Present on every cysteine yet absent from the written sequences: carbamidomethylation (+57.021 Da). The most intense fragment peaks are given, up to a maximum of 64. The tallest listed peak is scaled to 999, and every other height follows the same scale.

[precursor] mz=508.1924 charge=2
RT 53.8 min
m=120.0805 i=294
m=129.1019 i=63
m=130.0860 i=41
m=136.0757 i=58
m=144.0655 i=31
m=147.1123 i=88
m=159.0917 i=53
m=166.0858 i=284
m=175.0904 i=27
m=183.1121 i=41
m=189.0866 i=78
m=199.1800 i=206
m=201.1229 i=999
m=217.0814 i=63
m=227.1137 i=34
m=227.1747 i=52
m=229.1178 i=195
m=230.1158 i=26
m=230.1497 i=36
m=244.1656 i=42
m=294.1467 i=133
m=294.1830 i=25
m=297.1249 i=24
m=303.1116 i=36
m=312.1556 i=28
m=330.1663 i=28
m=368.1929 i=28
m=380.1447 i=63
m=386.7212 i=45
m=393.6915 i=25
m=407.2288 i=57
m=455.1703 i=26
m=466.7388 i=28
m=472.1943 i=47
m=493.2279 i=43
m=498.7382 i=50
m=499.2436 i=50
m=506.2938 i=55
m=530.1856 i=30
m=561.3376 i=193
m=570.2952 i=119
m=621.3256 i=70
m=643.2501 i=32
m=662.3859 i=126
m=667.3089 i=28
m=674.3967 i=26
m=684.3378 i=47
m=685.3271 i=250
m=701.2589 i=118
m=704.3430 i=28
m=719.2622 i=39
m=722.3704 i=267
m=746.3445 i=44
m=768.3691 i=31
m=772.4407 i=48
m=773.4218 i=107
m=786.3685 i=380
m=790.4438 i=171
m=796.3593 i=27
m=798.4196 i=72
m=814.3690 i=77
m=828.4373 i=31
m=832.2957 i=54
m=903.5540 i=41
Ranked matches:
1. GGMGGGMGGGMF, probability 65%
2. anything else, probability 35%
Peak identities: immonium F (120.0805); y1 (166.0858); b10-18 (701.2589); b11-18 (832.2957); b10 (719.2622); b4 (303.1116); b7-18 (530.1856); y2 (297.1249)

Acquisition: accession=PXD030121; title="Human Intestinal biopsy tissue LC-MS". The sample was taken from Homo sapiens. The sample: material: colon biopsy tissue; clinical group: severe ulcerative colitis; treatment: none (no infliximab history). Proteolysis: trypsin. These are HCD spectra acquired on Orbitrap Exploris 480.